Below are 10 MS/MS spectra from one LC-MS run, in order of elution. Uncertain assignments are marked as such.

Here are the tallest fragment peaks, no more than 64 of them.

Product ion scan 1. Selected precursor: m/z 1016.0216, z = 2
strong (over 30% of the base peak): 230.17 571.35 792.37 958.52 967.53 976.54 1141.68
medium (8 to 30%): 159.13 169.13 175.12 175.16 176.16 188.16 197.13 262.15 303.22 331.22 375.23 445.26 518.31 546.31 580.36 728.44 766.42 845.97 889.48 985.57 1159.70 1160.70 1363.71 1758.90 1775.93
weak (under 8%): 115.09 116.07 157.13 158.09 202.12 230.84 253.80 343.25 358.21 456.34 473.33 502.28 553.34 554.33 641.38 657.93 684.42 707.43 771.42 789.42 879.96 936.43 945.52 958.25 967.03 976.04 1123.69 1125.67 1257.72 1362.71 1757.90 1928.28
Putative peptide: (tmt)-TNT(ph)MN(deam)GSK(tmt)SPVISR, probability 0.65; (tmt)-TNTMNGSK(tmt)S(ph)PVISR selected as M+1, probability 0.10
Neutral mass: 2030.029 Da
Assigned peaks, taking the likeliest candidate: 230.17 is intact tag, 571.35 is y5, 1141.68 is y9-H2O, 175.12 is y1, 331.22 is b1, 262.15 is y2, 445.26 is b2, 303.22 is a1, 580.36 is y9(2+), 1363.71 is b9-H3PO4+i, 1159.70 is y9, 375.23 is y3, 1362.71 is b9-H3PO4, 967.03 is prec-H3PO4(2+), 158.09 is y1-NH3, 553.34 is y5-H2O, 358.21 is y3-NH3, 554.33 is y5-NH3

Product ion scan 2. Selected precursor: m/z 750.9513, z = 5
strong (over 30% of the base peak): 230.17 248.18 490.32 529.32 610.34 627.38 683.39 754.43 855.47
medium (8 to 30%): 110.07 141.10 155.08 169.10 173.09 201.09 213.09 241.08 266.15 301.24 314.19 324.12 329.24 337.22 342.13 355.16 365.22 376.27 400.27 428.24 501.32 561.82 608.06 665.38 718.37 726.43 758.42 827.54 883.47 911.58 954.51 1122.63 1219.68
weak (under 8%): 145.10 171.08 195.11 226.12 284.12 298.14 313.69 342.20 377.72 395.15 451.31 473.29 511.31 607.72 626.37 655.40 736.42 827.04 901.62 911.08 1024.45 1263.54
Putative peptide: no peptide assigned
Neutral mass: 3749.720 Da

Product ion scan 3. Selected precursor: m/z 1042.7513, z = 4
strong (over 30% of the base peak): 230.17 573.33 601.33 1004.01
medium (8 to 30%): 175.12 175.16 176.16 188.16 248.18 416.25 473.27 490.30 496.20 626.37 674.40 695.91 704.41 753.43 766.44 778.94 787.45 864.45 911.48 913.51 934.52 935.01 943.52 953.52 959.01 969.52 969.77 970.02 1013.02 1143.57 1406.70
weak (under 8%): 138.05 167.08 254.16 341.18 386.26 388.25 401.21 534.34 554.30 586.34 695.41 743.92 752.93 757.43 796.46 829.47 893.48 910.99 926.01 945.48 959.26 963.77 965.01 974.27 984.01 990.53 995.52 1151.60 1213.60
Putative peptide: unassigned
Neutral mass: 4166.976 Da

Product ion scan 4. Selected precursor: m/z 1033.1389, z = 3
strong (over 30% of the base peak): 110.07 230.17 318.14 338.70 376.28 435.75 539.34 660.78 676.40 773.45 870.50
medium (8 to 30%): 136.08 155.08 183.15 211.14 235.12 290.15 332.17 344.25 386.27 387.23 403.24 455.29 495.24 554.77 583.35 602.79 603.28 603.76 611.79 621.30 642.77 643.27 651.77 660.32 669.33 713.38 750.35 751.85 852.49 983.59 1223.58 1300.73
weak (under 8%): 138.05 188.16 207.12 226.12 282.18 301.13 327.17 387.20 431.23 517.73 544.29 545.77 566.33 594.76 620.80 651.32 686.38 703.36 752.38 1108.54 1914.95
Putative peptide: (tmt)-RS(ph)QS(ph)S(ph)SQGDNPLAPGYLPPHYK(tmt), probability 0.40; (tmt)-RS(ph)QS(ph)SS(ph)QGDNPLAPGYLPPHYK(tmt), probability 0.35; (tmt)-RS(ph)QSS(ph)S(ph)QGDNPLAPGYLPPHYK(tmt), probability 0.15
Species: Homo sapiens; Neutral mass: 3096.395 Da
Assigned peaks, taking the likeliest candidate: 870.50 is y5, 539.34 is y2, 676.40 is y3, 376.28 is y1, 773.45 is y4, 230.17 is intact tag, 318.14 is internal PGY, 435.75 is y5(2+), 110.07 is immonium H, 338.70 is y3(2+), 155.08 is internal PG, 387.23 is y4(2+), 583.35 is b3-H3PO4, 183.15 is internal PL-CO, 235.12 is internal PH, 1300.73 is y9, 136.08 is immonium Y, 455.29 is b2-H3PO4, 386.27 is b1, 495.24 is internal PPHY, 332.17 is internal PPH, 211.14 is internal PL, 750.35 is b4-H3PO4, 983.59 is y6, 431.23 is internal PGYL, 686.38 is y10(2+), 226.12 is internal APG, 301.13 is internal HY, 282.18 is internal PLA, 207.12 is internal PH-CO

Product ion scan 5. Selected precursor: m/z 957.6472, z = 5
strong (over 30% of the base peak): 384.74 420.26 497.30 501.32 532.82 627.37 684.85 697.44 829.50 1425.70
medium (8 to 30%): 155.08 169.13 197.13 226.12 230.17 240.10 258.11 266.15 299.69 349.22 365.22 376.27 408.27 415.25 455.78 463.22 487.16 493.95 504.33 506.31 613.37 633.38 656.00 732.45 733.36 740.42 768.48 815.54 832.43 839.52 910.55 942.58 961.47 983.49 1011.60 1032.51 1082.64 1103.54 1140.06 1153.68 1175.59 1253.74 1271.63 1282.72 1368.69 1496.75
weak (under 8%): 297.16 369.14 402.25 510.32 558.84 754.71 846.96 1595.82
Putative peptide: (tmt)-LK(tmt)N(deam)GFPHPEPDC(cam)NPS(ph)EAASEESNS(ph)EIEQEIPVEQK(tmt), probability 0.90
Backbone bonds with an ion: 12 of 34; Species: Homo sapiens; Neutral mass: 4783.200 Da
Assigned peaks: 829.50 is y5, 627.37 is b7(2+), 408.27 is b3(2+), 633.38 is y3, 740.42 is b9(2+), 815.54 is b3, 376.27 is y1, 230.17 is intact tag, 983.49 is b13(2+), 504.33 is y2, 1253.74 is b7, 415.25 is y5(2+), 942.58 is y6, 732.45 is y4, 487.16 is internal PDC(cam)N, 656.00 is b13(3+), 493.95 is b9(3+), 510.32 is b5(2+), 558.84 is b6(2+)

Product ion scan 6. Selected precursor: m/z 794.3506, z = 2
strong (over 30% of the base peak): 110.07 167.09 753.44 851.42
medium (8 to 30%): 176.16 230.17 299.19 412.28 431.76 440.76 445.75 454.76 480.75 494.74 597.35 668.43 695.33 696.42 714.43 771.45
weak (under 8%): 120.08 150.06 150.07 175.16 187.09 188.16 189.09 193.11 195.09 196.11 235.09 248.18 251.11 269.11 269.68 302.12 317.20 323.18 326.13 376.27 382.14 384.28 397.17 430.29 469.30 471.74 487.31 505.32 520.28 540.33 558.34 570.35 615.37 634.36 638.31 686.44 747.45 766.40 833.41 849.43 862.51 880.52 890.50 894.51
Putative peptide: (tmt)-S(ph)IQGVGHMMSTM, probability 0.99
Backbone bonds with an ion: 7 of 11; Species: Homo sapiens; Neutral mass: 1586.687 Da; Specificity: one end was not made by the enzyme
Assigned peaks: 110.07 is immonium H, 753.44 is b6-H3PO4, 167.09 is internal GH-CO, 851.42 is b6, 230.17 is intact tag, 494.74 is b7(2+), 696.42 is b5-H3PO4, 597.35 is b4-H3PO4, 445.75 is b7-H3PO4(2+), 695.33 is b4, 412.28 is b2-H3PO4, 195.09 is internal GH, 397.17 is b1, 638.31 is b3, 540.33 is b3-H3PO4, 326.13 is internal GHM, 269.11 is internal HM, 890.50 is b7-H3PO4, 150.06 is y1, 189.09 is internal ST, 251.11 is y2, 833.41 is b6-H2O

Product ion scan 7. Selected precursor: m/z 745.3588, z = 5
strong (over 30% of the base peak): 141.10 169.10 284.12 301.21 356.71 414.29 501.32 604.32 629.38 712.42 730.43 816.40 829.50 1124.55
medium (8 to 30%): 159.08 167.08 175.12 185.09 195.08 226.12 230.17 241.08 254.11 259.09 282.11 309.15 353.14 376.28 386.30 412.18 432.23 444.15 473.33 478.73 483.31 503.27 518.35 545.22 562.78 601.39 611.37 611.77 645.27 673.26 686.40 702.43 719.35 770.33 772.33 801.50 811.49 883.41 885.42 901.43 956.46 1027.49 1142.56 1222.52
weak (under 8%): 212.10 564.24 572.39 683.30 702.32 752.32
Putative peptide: (tmt)-ALSQTVPSSGTN(deam)GVSLPADC(cam)TGAVPAAS(ph)PDTAAWR, probability 0.60; (tmt)-ALSQTVPSSGTNGVSLPADC(cam)TGAVPAAS(ph)PDTAAWR selected as M+1, probability 0.25
Species: Homo sapiens; Neutral mass: 3721.758 Da
Assigned peaks, taking the likeliest candidate: 1124.55 is y11-H3PO4, 730.43 is b5, 712.42 is b5-H2O, 629.38 is b4, 604.32 is y5, 829.50 is b6, 284.12 is internal PAD, 816.40 is y7, 501.32 is b3, 414.29 is b2, 169.10 is internal PA, 301.21 is b1, 141.10 is internal PA-CO, 230.17 is intact tag, 956.46 is y9-H3PO4, 473.33 is a3, 811.49 is b6-H2O, 562.78 is y11-H3PO4(2+), 167.08 is internal PS-H2O, 1027.49 is y10-H3PO4, 702.43 is a5, 175.12 is y1, 601.39 is a4, 483.31 is b3-H2O, 503.27 is y4, 885.42 is y8-H3PO4, 611.77 is y11(2+), 719.35 is y6, 432.23 is y3, 185.09 is internal PS, 545.22 is internal PSSGTN(deam), 801.50 is a6, 478.73 is y9-H3PO4(2+), 611.37 is b4-H2O, 159.08 is internal GT, 386.30 is a2, 1222.52 is y11, 444.15 is internal PADC(cam), 702.32 is y6-NH3

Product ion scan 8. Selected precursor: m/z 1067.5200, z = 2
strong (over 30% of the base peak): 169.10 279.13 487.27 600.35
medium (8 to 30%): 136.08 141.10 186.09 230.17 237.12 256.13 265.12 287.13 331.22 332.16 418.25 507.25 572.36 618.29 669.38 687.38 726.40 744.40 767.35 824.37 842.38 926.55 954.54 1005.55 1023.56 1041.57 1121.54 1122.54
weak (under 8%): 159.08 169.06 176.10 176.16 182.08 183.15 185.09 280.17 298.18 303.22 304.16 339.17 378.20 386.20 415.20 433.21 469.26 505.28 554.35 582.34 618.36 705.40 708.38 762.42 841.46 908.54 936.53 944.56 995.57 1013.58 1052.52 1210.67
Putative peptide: (tmt)-TSSIS(ph)GPLSPAYTGQVPY, probability 0.65; (tmt)-TSS(ph)ISGPLSPAYTGQVPY, probability 0.35
Species: Homo sapiens; Neutral mass: 2133.025 Da
Assigned peaks, taking the likeliest candidate: 279.13 is y2, 487.27 is b3-H2O, 169.10 is internal PA, 600.35 is b4-H2O, 136.08 is immonium Y, 767.35 is b5-H2O, 744.40 is b6-H3PO4, 332.16 is internal PAY, 141.10 is internal PA-CO, 1122.54 is b9-H2O+i, 1121.54 is b9-H2O, 230.17 is intact tag, 331.22 is b1, 954.54 is b8-H3PO4, 1041.57 is b9-H3PO4, 287.13 is internal TGQ, 842.38 is b6, 265.12 is internal YT, 256.13 is internal SPA, 687.38 is b5-H3PO4, 418.25 is b2, 824.37 is b6-H2O, 237.12 is internal YT-CO, 186.09 is internal GQ, 618.29 is internal PAYTGQ, 185.09 is internal SP, 159.08 is internal TG, 433.21 is internal PAYT, 505.28 is b3, 298.18 is internal PLS, 1052.52 is b8, 280.17 is internal PLS-H2O, 303.22 is a1, 378.20 is y3, 182.08 is y1, 386.20 is internal TGQV, 841.46 is b7-H3PO4, 618.36 is b4

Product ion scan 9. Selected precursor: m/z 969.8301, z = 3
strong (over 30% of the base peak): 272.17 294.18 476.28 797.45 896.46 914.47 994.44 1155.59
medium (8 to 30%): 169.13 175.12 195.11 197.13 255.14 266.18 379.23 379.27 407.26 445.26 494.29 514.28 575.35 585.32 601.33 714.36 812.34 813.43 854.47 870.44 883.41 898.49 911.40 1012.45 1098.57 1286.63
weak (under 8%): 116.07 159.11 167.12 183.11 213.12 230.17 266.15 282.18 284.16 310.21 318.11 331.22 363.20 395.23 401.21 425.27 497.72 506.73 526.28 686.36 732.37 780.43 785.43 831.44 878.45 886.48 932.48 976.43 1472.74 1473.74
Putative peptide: (tmt)-TNS(ph)AEVTPPVLSVM(ox)GEATPVSIEPR selected as M+1, probability 0.90
Backbone bonds with an ion: 13 of 24; Species: Homo sapiens; Neutral mass: 2906.468 Da (M+1 peak)
Assigned peaks: 994.44 is b7-H2O, 272.17 is y2, 797.45 is y7, 294.18 is internal PPV, 1155.59 is y11, 914.47 is b7-H3PO4, 812.34 is b5, 911.40 is b6, 407.26 is internal PPVL, 714.36 is b5-H3PO4, 169.13 is internal PV-CO, 898.49 is y8, 813.43 is b6-H3PO4, 1012.45 is b7, 514.28 is b3-H3PO4, 585.32 is b4-H3PO4, 197.13 is internal PV, 255.14 is y2-NH3, 494.29 is internal PPVLS, 175.12 is y1, 601.33 is y5, 1098.57 is y10, 195.11 is internal PP, 883.41 is a6, 445.26 is b2, 284.16 is internal PVS, 401.21 is y3, 266.15 is internal PVS-H2O, 526.28 is internal PVSIE, 310.21 is internal PVL, 331.22 is b1, 167.12 is internal PP-CO, 230.17 is intact tag, 395.23 is internal VTPP, 780.43 is y7-NH3

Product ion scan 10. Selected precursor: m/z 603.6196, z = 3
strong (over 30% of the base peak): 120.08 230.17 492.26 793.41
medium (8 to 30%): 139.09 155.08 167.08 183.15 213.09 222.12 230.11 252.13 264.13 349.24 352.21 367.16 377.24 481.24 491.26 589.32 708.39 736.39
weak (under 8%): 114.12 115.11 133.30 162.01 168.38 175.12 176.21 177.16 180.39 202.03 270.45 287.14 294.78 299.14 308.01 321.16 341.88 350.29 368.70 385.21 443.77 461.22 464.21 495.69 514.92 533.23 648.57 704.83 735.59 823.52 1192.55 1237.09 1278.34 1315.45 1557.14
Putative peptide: (tmt)-FDPFGPIGTS(ph)PPGPN, probability 0.85; (tmt)-FDPFGPIGT(ph)SPPGPN, probability 0.15
Backbone bonds with an ion: 8 of 14; Species: Homo sapiens; Neutral mass: 1807.837 Da; Specificity: one end was not made by the enzyme
Assigned peaks, taking the likeliest candidate: 492.26 is b2, 120.08 is immonium F, 793.41 is b5, 230.17 is intact tag, 230.11 is y2, 589.32 is b3, 708.39 is a4, 736.39 is b4, 377.24 is b1, 155.08 is internal GP, 481.24 is y5, 213.09 is y2-NH3, 349.24 is a1, 252.13 is internal PPG, 367.16 is y4-NH3, 464.21 is y5-NH3, 287.14 is y3

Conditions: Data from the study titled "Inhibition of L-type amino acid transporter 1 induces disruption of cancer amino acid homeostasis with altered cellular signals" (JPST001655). This one is from Homo sapiens. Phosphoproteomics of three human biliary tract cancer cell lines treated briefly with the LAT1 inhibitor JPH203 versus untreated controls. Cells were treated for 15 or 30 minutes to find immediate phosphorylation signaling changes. Proteolysis was carried out with trypsin. MS instrument: Q Exactive.